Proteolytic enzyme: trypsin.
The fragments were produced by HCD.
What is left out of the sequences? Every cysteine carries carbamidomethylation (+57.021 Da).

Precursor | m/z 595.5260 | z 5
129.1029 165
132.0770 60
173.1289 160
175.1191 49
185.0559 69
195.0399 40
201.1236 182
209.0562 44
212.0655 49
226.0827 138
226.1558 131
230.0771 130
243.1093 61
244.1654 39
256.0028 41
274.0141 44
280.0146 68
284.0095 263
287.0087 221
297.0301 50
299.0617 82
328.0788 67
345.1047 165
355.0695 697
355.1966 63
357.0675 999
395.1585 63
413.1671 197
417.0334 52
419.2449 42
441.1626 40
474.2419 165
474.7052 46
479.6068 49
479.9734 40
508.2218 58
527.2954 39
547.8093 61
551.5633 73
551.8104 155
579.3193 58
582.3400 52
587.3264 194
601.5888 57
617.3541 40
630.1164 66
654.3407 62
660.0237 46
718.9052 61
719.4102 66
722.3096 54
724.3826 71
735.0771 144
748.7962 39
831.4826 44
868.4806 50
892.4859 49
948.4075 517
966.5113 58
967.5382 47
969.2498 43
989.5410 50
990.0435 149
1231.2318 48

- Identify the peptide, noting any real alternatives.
  DNDLISLPKEIGELTQLKELHIQGNR (confidence 99%)

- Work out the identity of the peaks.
  175.1191	y1
212.0655	b2-18
230.0771	b2
328.0788	b3-17
345.1047	b3
355.1966	internal PKE
441.1626	b4-17
474.2419	y4
479.6068	y12(3+)
547.8093	y9(2+)
579.3193	y15(3+)
587.3264	y5
660.0237	y17(3+)
718.9052	y12(2+)
719.4102	y12(2+) M+1
724.3826	y6
735.0771	y19(3+)
868.4806	y15(2+)
966.5113	y8
989.5410	y17(2+)

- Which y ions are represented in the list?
  y1, y4, y5, y6, y8, y9, y12, y15, y17 and y19.